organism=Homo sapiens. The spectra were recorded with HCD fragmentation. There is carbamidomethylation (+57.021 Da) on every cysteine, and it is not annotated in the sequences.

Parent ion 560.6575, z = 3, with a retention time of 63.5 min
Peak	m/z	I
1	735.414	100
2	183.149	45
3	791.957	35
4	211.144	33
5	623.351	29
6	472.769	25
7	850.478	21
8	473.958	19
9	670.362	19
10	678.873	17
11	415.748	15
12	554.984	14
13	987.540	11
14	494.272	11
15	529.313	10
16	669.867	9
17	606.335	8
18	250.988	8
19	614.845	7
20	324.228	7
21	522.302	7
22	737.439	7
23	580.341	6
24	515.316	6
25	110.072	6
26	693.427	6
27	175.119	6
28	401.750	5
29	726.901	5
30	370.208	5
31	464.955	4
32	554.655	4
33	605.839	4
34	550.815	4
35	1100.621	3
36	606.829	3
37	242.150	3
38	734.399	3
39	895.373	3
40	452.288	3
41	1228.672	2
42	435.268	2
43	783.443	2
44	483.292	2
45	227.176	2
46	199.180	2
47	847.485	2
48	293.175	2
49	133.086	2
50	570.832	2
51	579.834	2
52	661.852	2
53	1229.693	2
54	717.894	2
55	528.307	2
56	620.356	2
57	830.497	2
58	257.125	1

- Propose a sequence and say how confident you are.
  PLLQQIHNITSFIR (high)

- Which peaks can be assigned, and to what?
  - y1, 175.119
- y3, 435.268
- y4, 522.302
- y5, 623.351
- y7, 850.478
- y8, 987.540
- y8^2, 494.272
- y9, 1100.621
- y9^2, 550.815
- y10, 1228.672
- y10^2, 614.845
- y11^2, 678.873
- y12^2, 735.414
- y13^2, 791.957
- y13^3, 528.307
- b2, 211.144
- b3, 324.228
- b4, 452.288
- b5, 580.341
- b6, 693.427
- b7^2, 415.748
- b8^2, 472.769
- b9^2, 529.313
- b10^2, 579.834
- y10-H2O^2, 605.839
- y11-H2O^2, 669.867
- y11-NH3^2, 670.362
- y12-NH3^2, 726.901
- y13-NH3^2, 783.443
- b10-H2O^2, 570.832
- a2, 183.149
- precursor-H2O^3, 554.655
- precursor-NH3^3, 554.984
- internal-LL-CO, 199.180
- internal-LL, 227.176
- internal-LQ, 242.150
- internal-QQ, 257.125
- internal-LQQ, 370.208
- internal-LLQQ, 483.292
- imm. H, 110.072